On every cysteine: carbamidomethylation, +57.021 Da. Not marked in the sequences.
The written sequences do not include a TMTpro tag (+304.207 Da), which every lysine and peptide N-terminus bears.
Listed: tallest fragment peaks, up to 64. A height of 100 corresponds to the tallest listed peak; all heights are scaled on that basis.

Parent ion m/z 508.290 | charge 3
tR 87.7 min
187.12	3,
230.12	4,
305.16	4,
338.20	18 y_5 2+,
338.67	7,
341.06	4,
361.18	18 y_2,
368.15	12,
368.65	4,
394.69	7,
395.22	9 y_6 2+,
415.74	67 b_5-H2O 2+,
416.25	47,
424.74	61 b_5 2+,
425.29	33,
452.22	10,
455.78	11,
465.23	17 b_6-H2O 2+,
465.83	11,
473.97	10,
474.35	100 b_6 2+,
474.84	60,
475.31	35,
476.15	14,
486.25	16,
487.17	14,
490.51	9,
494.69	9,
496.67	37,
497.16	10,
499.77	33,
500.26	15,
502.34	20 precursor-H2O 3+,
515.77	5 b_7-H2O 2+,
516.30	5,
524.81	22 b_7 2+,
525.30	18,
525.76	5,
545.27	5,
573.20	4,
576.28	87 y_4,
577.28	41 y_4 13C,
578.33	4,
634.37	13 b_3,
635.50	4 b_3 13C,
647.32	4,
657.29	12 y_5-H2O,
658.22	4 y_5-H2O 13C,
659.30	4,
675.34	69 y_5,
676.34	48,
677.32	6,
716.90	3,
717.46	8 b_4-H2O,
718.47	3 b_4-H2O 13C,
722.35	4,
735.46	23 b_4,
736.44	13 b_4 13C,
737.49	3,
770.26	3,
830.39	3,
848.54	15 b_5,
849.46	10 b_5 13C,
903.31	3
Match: SLETLVTNWR, probability 99%
Modifications: only the fixed ones | Formula: C62[13C]7H112N16[15N]2O20 | Backbone bonds with an ion: 6 of 9 | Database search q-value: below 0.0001 | Protein: Isomerase (KY5_7846c, A0A291QMZ6) | Position in protein: 319-328 | Species: Streptomyces formicae | Neutral mass: 1521.848 Da

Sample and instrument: The sample under study is from Streptomyces formicae. The digest was prepared with trypsin. Peptides were fragmented with CID and the spectra were recorded on Orbitrap Eclipse. Fragment masses are of low resolution, good to about 0.5 m/z.